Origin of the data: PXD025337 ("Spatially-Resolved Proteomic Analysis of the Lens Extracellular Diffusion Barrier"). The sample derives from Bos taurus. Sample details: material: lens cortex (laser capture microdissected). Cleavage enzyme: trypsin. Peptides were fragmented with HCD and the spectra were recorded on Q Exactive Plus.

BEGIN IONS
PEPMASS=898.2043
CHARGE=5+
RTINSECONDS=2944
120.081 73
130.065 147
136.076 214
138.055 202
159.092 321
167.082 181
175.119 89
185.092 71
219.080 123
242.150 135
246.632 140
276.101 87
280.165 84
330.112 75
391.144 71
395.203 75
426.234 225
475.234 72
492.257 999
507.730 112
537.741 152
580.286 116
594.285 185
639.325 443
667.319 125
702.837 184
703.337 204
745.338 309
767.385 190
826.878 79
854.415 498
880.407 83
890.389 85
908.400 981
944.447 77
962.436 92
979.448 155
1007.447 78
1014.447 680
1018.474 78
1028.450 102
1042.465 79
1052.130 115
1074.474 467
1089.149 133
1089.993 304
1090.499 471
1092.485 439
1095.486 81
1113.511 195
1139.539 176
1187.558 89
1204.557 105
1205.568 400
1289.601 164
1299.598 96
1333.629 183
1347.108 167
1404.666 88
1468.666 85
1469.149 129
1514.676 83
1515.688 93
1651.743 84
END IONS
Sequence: KGELSDDYPSLQAM[Oxidation]GWDGNEVGSFHVHSGAWVC[Carbamidomethyl]SQFPGYR
Reliability: confident, 98%
Elemental formula: C198H280N54O63S2; Monoisotopic mass: 4485.9808 Da; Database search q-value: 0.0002; Protein match: Beta-crystallin A4 (CRYBA4, P11842); Species: Bos taurus; Residues whose order the peaks leave open: K1-D7, P9-S10, G15-W16, G18-E20, G22-F24, H25-V26, S28-A30, G38-Y39
Annotation:
120.081,imm F
136.076,imm Y
159.092,imm W
167.082,PS-18 internal
175.119,y(1)
185.092,PS internal
219.080,AM[Oxidation] internal
242.150,LQ internal
246.632,y(4)^2
276.101,AM[Oxidation]G internal
391.144,M[Oxidation]GW internal
395.203,y(3)
426.234,PSLQ internal
475.234,y(4)-17
492.257,y(4)
507.730,y(8)^2
537.741,b(10)-18^2
594.285,b(11)-18^2
639.325,y(5)
667.319,b(12)^2
702.837,b(13)^2
703.337,b(13)^2 isotope
745.338,b(7)
767.385,y(6)
854.415,y(7)
880.407,a(8)
890.389,b(8)-18
908.400,b(8)
944.447,y(16)^2
979.448,y(26)^3
1014.447,y(8)
1028.450,y(27)^3
1052.130,y(28)^3
1074.474,b(10)-18
1089.993,y(19)^2
1090.499,y(19)^2 isotope
1092.485,b(10)
1113.511,y(9)
1139.539,y(20)^2
1187.558,b(11)-18
1205.568,b(11)
1289.601,y(23)^2
1299.598,y(10)
1333.629,b(12)
1347.108,y(24)^2
1404.666,b(13)
1468.666,y(26)^2
1514.676,y(13)
1515.688,y(13) isotope
1651.743,y(14)